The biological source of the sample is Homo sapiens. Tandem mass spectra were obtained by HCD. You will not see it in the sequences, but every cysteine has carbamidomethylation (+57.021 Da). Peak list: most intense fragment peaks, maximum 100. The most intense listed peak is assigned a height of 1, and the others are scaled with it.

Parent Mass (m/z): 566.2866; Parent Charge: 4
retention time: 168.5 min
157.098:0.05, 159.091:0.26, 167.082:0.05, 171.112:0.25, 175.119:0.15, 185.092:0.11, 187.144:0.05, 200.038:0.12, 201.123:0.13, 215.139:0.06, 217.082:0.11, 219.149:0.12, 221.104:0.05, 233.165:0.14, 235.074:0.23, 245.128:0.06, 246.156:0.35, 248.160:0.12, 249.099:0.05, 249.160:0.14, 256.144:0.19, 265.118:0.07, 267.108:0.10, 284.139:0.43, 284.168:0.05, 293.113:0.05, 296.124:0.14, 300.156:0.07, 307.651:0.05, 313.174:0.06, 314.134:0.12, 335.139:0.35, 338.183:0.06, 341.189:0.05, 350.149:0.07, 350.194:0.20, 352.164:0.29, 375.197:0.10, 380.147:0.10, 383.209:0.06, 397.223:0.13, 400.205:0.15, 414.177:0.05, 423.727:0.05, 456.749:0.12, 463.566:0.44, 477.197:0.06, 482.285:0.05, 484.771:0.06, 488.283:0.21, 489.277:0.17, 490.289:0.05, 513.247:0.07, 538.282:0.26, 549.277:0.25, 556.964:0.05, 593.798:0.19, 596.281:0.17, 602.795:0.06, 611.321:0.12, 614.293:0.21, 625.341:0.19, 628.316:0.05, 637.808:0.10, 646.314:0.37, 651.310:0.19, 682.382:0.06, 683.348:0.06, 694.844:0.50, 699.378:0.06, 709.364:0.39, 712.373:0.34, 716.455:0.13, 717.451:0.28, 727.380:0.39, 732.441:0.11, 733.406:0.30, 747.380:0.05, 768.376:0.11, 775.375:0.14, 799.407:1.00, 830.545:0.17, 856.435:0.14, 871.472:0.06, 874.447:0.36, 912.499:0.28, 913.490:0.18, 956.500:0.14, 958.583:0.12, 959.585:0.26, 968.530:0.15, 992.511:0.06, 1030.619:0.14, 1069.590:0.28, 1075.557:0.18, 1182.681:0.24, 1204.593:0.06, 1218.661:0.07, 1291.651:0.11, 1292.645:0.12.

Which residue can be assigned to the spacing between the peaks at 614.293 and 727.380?
The gap is 113.087, which matches leucine or isoleucine (L/I), residue mass 113.084.

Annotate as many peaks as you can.
175.119 [y1 +R] | 246.156 [y2 +A] | 375.197 [y3 +E] | 488.283 [y4 +L] | 625.341 [y5 +H] | 313.174 [y5^2] | 712.373 [y6 +S] | 799.407 [y7 +S] | 400.205 [y7^2] | 912.499 [y8 +L] | 456.749 [y8^2] | 1075.557 [y9 +Y] | 538.282 [y9^2] | 1204.593 [y10 +E] | 602.795 [y10^2] | 646.314 [y11^2 +S] | 694.844 [y12^2 +P] | 463.566 [y12^3] | 768.376 [y13^2 +F] | 513.247 [b4] | 614.293 [b5 +T] | 307.651 [b5^2] | 727.380 [b6 +I] | 874.447 [b7 +F] | 593.798 [y10-H2O^2] | 637.808 [y11-NH3^2] | 596.281 [b5-H2O] | 709.364 [b6-H2O] | 856.435 [b7-H2O] | 219.149 [a2] | 699.378 [a6] | 157.098 [int. PS-CO] | 167.082 [int. PS-H2O] | 185.092 [int. PS] | 187.144 [int. TI-CO] | 201.123 [int. LS] | 215.139 [int. TI] | 217.082 [int. SE] | 245.128 [int. FP] | 249.099 [int. EH-H2O] | 265.118 [int. EY-CO] | 267.108 [int. EH] | 293.113 [int. EY] | 296.124 [int. PSE-H2O] | 314.134 [int. PSE] | 338.183 [int. SHL] | 380.147 [int. SEY] | 414.177 [int. FEH] | 477.197 [int. PSEY]

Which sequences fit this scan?
VFEHTIFPSEYLSSHLEAR [firm, 99%]